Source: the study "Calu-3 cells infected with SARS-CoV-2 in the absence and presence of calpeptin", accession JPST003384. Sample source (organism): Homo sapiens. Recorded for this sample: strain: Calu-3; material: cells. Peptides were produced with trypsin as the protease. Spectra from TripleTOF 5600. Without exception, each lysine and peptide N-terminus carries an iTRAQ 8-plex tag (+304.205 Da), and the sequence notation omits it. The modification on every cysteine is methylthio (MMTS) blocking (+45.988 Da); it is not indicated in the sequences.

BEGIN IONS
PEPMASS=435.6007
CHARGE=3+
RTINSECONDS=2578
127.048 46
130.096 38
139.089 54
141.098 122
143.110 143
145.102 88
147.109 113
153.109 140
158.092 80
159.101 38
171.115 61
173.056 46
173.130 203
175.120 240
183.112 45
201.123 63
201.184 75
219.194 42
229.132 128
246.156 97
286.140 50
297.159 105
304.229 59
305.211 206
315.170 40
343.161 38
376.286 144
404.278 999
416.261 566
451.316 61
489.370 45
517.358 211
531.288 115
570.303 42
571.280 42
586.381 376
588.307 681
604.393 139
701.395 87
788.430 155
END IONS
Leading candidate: VLSIGDGIAR 99%
PTMs: only the fixed ones
Molecular formula: C50[13C]7H101N16[15N]O17
Theoretical neutral mass: 1303.7767 Da
Error: +2.8 ppm
Share of listed intensity explained: 76%
Backbone bonds with an ion: 8 of 9
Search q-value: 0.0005
Protein match: ATP synthase F(1) complex subunit alpha, mitochondrial (ATP5F1A, P25705)
Organism: Homo sapiens
Stretches of unproven order: G7-I8
Fragment matches: y1-NH3 = 158.092; GD internal = 173.056; y1 = 175.120; LS-H2O internal = 183.112; LS internal = 201.123; y2-NH3 = 229.132; y2 = 246.156; y6-NH3^2 = 286.140; intact tag = 305.211; IGDG internal = 343.161; a1 = 376.286; b1 = 404.278; y4 = 416.261; a2 = 489.370; b2 = 517.358; y5 = 531.288; y6-H2O = 570.303; y6-NH3 = 571.280; b3-H2O = 586.381; y6 = 588.307; b3 = 604.393; y7 = 701.395; y8 = 788.430